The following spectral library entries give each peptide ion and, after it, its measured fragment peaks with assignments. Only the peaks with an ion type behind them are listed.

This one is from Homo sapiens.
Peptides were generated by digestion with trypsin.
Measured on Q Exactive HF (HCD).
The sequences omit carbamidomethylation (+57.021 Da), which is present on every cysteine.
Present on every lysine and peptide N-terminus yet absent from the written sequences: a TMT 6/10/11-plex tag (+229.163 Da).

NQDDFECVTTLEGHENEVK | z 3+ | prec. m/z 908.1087
```
110.072 : 70 "H immonium";
120.081 : 37 "F immonium";
133.043 : 29 "C(cam) immonium";
167.093 : 17 "internal GH-CO";
187.144 : 6 "internal TL-CO";
195.088 : 22 "internal GH";
201.123 : 4 "internal VT";
215.139 : 5 "internal TL";
230.170 : 53 "cleaved tag";
232.111 : 8 "internal CV-CO";
239.114 : 5 "internal HE-CO";
244.093 : 4 "internal QD";
249.098 : 7 "internal HE-H2O";
260.106 : 5 "internal CV";
267.109 : 11 "internal HE";
277.118 : 7 "internal FE";
306.120 : 8 "internal EGH-H2O";
316.218 : 4 "a(1)+";
324.130 : 15 "internal EGH";
344.213 : 14 "b(1)+";
376.276 : 62 "y(1)+";
444.277 : 5 "a(2)+";
472.272 : 11 "b(2)+";
475.344 : 44 "y(2)+";
492.769 : 8 "y(6)++";
586.377 : 7 "y(3)-H2O+";
587.299 : 30 "b(3)+";
604.387 : 19 "y(3)+";
701.403 : 7 "y(4)-NH3+";
702.326 : 100 "b(4)+";
718.430 : 49 "y(4)+";
821.399 : 6 "a(5)+";
829.462 : 13 "y(5)-H2O+";
830.443 : 4 "y(5)-NH3+";
847.472 : 41 "y(5)+";
849.394 : 48 "b(5)+";
950.442 : 16 "a(6)+";
978.437 : 80 "b(6)+";
984.531 : 12 "y(6)+";
1041.553 : 21 "y(7)+";
1110.471 : 14 "a(7)+";
1121.445 : 4 "b(7)-NH3+";
1138.468 : 41 "b(7)+";
1170.595 : 10 "y(8)+";
1209.539 : 6 "a(8)+";
1237.536 : 13 "b(8)+";
1320.573 : 6 "b(9)-H2O+";
1338.582 : 6 "b(9)+";
1421.621 : 5 "b(10)-H2O+"
```
Conf.: firm